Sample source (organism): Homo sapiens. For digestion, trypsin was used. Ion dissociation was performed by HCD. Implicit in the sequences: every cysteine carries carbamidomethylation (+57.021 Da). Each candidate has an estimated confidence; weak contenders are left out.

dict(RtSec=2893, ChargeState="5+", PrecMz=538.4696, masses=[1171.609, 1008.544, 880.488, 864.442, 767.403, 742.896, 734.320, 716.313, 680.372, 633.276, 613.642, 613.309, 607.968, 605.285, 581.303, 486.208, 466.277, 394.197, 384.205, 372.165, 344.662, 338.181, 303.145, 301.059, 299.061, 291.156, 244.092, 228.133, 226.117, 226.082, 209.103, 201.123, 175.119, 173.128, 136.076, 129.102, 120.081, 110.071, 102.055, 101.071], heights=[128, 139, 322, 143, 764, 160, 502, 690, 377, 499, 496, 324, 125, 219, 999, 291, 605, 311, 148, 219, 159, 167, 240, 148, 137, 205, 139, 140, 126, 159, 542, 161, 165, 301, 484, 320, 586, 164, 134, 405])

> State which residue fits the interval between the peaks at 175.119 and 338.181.
The distance between the peaks is 163.062, which fits the residue mass of tyrosine (Y), 163.063.

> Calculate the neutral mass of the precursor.
2687.312 Da, i.e. (m/z − 1.00728) × 5.

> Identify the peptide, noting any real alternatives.
AHYGGFTVQNEANKYQISVN[+0.9840]KYR, 99%

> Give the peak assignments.
mz,ion
175.119,y1
338.181,y2
466.277,y3
581.303,y4
291.156,y4 2+
680.372,y5
767.403,y6
384.205,y6 2+
880.488,y7
1008.544,y8
1171.609,y9
742.896,y12 2+
864.442,y14 2+
209.103,b2
372.165,b3
486.208,b5
633.276,b6
734.320,b7
716.313,b7-H2O
605.285,a6
173.128,internal TV-CO
201.123,internal TV
226.082,internal NE-H2O
228.133,internal VQ
244.092,internal NE
101.071,immonium Q
102.055,immonium E
110.071,immonium H
120.081,immonium F
136.076,immonium Y